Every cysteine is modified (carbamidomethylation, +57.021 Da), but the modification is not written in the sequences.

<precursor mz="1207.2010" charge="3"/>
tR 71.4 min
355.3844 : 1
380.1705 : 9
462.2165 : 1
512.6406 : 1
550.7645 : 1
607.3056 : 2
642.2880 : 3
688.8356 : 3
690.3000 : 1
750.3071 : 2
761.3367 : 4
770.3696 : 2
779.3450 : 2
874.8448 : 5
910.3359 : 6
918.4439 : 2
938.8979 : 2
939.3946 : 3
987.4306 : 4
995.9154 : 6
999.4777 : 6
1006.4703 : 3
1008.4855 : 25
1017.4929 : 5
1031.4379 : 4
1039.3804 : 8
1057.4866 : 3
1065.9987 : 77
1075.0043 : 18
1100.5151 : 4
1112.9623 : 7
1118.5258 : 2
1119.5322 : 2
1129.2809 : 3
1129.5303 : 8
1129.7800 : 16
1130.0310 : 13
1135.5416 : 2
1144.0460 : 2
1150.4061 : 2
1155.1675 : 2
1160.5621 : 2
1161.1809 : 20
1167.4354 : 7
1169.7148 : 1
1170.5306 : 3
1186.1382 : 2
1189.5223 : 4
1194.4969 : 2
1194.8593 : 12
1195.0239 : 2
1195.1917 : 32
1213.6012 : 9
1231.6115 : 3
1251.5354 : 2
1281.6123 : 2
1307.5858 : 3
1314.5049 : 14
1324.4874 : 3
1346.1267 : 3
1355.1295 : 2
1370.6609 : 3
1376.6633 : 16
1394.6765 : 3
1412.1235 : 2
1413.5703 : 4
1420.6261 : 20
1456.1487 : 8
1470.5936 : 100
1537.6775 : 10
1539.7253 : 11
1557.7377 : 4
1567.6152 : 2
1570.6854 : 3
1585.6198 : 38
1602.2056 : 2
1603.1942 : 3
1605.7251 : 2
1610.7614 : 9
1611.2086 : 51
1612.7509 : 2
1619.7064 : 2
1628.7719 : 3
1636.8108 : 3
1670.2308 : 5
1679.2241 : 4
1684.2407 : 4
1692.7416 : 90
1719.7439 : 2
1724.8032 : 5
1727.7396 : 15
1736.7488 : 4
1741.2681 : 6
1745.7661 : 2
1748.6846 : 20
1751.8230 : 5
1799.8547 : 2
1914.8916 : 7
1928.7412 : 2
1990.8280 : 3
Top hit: HPYFYAPELLYYANKYN(deam)GVFQECCQAEDK isolated at M+1 (highly likely)
PTMs: deamidation on N17
Chemical formula: C166H228N38O50S2
Calculated mass: 3617.5908 Da
Matched intensity: 82%
Bonds covered: 25 of 28
From protein: Albumin (ALB, P02769)
Location: 169-197
Taxon: Bos taurus
Peak identities: [(1470.5936, "y12"), (1692.7416, "y27(2+)"), (1065.9987, "b17-H2O(2+)"), (1611.2086, "y26(2+)"), (1585.6198, "y13"), (1008.4855, "b16-H2O(2+)"), (1420.6261, "y23(2+)"), (1161.1809, "y28(3+)"), (1748.6846, "y14"), (1075.0043, "b17(2+)"), (1376.6633, "b11-H2O"), (1727.7396, "b28-H2O(2+)"), (1314.5049, "y10"), (1539.7253, "b12-H2O"), (1537.6775, "y25(2+)"), (1610.7614, "b13-H2O"), (1213.6012, "b10-H2O"), (380.1705, "b3-H2O"), (1456.1487, "y24(2+)"), (1039.3804, "y8"), (1167.4354, "y9"), (1112.9623, "y18(2+)"), (1741.2681, "y28(2+)"), (910.3359, "y7"), (995.9154, "y16(2+)"), (1670.2308, "b27-H2O(2+)"), (1724.8032, "b14-H2O"), (1017.4929, "b16(2+)"), (874.8448, "y14(2+)"), (1413.5703, "y11"), (1100.5151, "b9-H2O"), (987.4306, "b8-H2O"), (761.3367, "b6-H2O"), (1736.7488, "b28(2+)"), (1684.2407, "y27-NH3(2+)"), (1031.4379, "y17(2+)"), (1679.2241, "b27(2+)"), (1557.7377, "b12"), (1231.6115, "b10"), (1990.8280, "y16"), (1394.6765, "b11"), (1570.6854, "b25-NH3(2+)"), (642.2880, "internal PYFYA"), (688.8356, "b11-H2O(2+)"), (1307.5858, "y21(2+)"), (1346.1267, "b22-H2O(2+)"), (939.3946, "y15(2+) isotope"), (1628.7719, "b13"), (1602.2056, "y26-H2O(2+)"), (1150.4061, "y9-NH3"), (770.3696, "b12-H2O(2+)"), (607.3056, "b10-H2O(2+)"), (1194.4969, "y19(2+)"), (938.8979, "y15(2+)"), (1567.6152, "y13-H2O"), (1119.5322, "b9 isotope"), (1144.0460, "b19-H2O(2+)"), (1118.5258, "b9"), (1281.6123, "b21-H2O(2+)"), (1412.1235, "y23-NH3(2+)"), (779.3450, "b6"), (1355.1295, "b22(2+)"), (750.3071, "y6"), (550.7645, "b9-H2O(2+)"), (690.3000, "b5-H2O"), (462.2165, "y4")]

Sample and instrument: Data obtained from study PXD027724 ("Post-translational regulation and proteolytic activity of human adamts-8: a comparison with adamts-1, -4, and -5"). Biological source: Homo sapiens. The study characterises the regulation and substrates of the secreted protease ADAMTS8 and compares it with ADAMTS1, 4 and 5. Recombinant osteopontin was digested in vitro with purified ADAMTS8 for 2 h or 24 h, and the cleavage products were analysed by LC-MS/MS to map cleavage sites using semi-tryptic peptides. Experimental condition: material: recombinant osteopontin in vitro digest; treatment: ADAMTS8 digestion. Proteins were cut into peptides with trypsin. The peptide ions were fragmented by CID; the mass spectrometer was Orbitrap Fusion Lumos.